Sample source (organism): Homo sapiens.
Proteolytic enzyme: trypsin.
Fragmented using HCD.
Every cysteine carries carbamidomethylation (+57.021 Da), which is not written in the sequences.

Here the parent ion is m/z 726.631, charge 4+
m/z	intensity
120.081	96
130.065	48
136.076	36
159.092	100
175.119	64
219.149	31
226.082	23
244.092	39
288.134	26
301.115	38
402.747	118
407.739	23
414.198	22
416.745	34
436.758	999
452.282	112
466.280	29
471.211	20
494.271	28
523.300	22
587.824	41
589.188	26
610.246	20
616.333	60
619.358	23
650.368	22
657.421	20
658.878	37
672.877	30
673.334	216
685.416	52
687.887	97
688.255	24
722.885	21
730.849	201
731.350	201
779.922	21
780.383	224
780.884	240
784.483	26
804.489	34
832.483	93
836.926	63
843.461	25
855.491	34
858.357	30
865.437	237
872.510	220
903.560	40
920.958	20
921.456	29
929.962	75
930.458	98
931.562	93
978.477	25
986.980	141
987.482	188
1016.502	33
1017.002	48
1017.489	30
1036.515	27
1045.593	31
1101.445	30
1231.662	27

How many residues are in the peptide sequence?
The peptide has 24 residues.

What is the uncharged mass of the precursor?
Take the m/z, subtract 1.00728, multiply what remains by 4, and you get 2902.495 Da.

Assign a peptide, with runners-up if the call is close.
RKLTWFVNEGLVDGWDDPRFPTVR
Conf.: 99%
Next best: n/a

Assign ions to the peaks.
175.12 → y1
619.36 → y5
872.51 → y7
436.76 → y7^2
494.27 → y8^2
673.33 → y11^2
730.85 → y12^2
780.38 → y13^2
836.93 → y14^2
865.44 → y15^2
929.96 → y16^2
986.98 → y17^2
1036.52 → y18^2
685.42 → b5
832.48 → b6
416.75 → b6^2
466.28 → b7^2
1045.59 → b8
523.30 → b8^2
587.82 → b9^2
1231.66 → b10
616.33 → b10^2
672.88 → b11^2
779.92 → b13^2
1016.50 → b17^2
855.49 → y7-NH3
920.96 → y16-H2O^2
407.74 → b6-H2O^2
657.42 → a5
804.49 → a6
226.08 → internal NE-H2O
244.09 → internal NE
288.13 → internal TW
301.12 → internal NEG
414.20 → internal NEGL
120.08 → imm(F)
159.09 → imm(W)
731.35 → y12^2+i
780.88 → y13^2+i
921.46 → y16-H2O^2+i
930.46 → y16^2+i
987.48 → y17^2+i
1017.00 → b17^2+i